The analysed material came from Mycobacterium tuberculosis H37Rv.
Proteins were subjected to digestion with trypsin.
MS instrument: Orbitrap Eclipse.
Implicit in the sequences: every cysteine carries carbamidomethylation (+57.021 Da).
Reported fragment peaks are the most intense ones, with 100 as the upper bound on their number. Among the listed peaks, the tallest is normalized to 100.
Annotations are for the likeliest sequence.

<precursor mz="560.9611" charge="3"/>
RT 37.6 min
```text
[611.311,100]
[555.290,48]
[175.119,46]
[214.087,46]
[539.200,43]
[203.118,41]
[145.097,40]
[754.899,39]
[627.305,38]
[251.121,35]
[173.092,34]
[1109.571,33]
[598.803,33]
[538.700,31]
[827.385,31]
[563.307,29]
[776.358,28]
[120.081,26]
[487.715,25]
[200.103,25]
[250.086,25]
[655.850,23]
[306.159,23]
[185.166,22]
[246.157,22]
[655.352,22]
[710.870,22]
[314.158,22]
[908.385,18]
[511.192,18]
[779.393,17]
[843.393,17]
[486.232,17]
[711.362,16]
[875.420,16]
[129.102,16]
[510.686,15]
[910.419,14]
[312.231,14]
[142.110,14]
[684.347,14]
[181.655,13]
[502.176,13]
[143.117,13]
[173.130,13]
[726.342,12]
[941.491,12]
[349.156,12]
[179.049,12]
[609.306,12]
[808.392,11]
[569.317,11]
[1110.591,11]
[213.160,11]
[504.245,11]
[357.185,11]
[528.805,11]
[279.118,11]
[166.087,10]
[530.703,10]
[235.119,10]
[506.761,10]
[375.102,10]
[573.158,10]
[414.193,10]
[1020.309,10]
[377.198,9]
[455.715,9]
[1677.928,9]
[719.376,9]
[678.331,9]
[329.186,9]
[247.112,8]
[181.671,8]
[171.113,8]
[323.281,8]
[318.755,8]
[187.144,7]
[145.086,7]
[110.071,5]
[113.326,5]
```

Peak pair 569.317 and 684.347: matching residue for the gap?
With a residue mass of 115.027, aspartate (D) matches the gap of 115.030.

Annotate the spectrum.
110.071 H immonium
145.097 a2
173.092 b2
175.119 y1
506.761 y9++
555.290 y10++
569.317 y5
598.803 y11++
655.352 y12++
655.850 y12++ 13C
684.347 y6
710.870 y13-NH3++
719.376 y13++
754.899 y14++
941.491 y8
1109.571 y10

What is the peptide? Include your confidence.
TAAQLSPAEKDAVSHR (0.99)
Looks chimeric with: FM[Oxidation]TDPHAMR [z=2] - y2 306.159, y3 377.198, y5 611.311, y6 726.342, y7 827.385